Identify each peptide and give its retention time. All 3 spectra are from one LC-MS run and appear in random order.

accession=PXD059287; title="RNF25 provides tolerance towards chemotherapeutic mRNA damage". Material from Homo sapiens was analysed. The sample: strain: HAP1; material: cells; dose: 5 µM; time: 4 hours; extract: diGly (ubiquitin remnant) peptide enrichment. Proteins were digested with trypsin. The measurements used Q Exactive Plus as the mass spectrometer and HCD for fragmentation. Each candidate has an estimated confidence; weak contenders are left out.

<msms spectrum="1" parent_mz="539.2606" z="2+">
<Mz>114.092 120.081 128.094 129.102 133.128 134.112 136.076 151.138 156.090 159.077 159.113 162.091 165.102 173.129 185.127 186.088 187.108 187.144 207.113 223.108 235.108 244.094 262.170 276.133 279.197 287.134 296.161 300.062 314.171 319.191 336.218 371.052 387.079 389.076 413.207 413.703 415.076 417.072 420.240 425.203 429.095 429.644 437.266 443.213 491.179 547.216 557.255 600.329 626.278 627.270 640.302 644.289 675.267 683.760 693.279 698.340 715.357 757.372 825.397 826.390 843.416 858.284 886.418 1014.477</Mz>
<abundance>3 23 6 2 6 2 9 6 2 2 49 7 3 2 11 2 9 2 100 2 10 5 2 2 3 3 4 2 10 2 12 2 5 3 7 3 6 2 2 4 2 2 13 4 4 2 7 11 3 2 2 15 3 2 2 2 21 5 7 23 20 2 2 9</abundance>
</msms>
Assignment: SFQDYTGQK[Label:2H(4)] [high, 99%]
Explained peaks: 120.081: Imm-F; 133.128: y1-H2O; 134.112: y1-NH3; 136.076: Imm-Y; 151.138: y1; 159.077: int TG; 186.088: int GQ; 207.113: a2; 235.108: b2; 244.094: int QD; 262.170: y2-NH3; 276.133: int FQ; 279.197: y2; 287.134: int TGQ; 319.191: y3-NH3; 336.218: y3; 413.207: y7-H2O++; 413.703: y7-NH3++; 420.240: y4-NH3; 437.266: y4; 600.329: y5; 715.357: y6; 825.397: y7-H2O; 826.390: y7-NH3; 843.416: y7
Elution time: 29.4 minutes

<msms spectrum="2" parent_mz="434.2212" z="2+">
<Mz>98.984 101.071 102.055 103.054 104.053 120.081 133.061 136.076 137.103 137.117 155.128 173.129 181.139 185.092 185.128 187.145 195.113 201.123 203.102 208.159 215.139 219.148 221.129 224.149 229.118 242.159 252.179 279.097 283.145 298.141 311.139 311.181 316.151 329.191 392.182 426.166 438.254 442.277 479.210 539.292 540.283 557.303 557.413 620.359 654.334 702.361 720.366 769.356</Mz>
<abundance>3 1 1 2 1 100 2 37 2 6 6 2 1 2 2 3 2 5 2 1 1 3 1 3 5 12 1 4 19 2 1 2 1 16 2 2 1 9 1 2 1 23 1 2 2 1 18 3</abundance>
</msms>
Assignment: FYDLSSK[Label:13C(6)15N(2)] [high, 99%]
Explained peaks: 120.081: Imm-F; 136.076: Imm-Y; 137.117: y1-H2O; 155.128: y1; 173.129: int LS-CO; 201.123: int LS; 224.149: y2-H2O; 229.118: int DL; 242.159: y2; 279.097: int YD; 283.145: a2; 298.141: int DLS-H2O; 311.139: b2; 311.181: y3-H2O; 316.151: int DLS; 329.191: y3; 392.182: int YDL; 426.166: b3; 442.277: y4; 539.292: y5-H2O; 557.303: y5; 702.361: y6-H2O; 720.366: y6
Elution time: 36.5 minutes

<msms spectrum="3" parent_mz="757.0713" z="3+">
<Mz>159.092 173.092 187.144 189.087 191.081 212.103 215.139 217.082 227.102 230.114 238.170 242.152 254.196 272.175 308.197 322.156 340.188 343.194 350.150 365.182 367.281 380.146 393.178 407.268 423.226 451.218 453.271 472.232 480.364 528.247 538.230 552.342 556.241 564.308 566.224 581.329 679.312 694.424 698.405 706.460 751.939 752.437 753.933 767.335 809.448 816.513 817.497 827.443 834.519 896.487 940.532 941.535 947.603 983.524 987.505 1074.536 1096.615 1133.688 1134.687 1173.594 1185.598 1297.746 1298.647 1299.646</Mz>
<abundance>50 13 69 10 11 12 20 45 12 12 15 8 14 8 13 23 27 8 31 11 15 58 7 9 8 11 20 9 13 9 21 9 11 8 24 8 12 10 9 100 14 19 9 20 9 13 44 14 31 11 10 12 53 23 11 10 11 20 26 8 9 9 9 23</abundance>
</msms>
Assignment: TAGYYPNPPLVLSSDETLISK[Label:2H(4)] [high, 99%]
Explained peaks: 173.092: b2; 212.103: b3-H2O; 230.114: b3; 238.170: y2; 365.182: a4; 393.178: b4; 528.247: a5; 538.230: b5-H2O; 556.241: b5; 694.424: y6; 751.939: y14++; 752.437: y14++ iso1; 767.335: b7; 809.448: y7; 896.487: y8; 983.524: y9; 1074.536: b10; 1096.615: y10; 1173.594: b11
Elution time: 70.4 minutes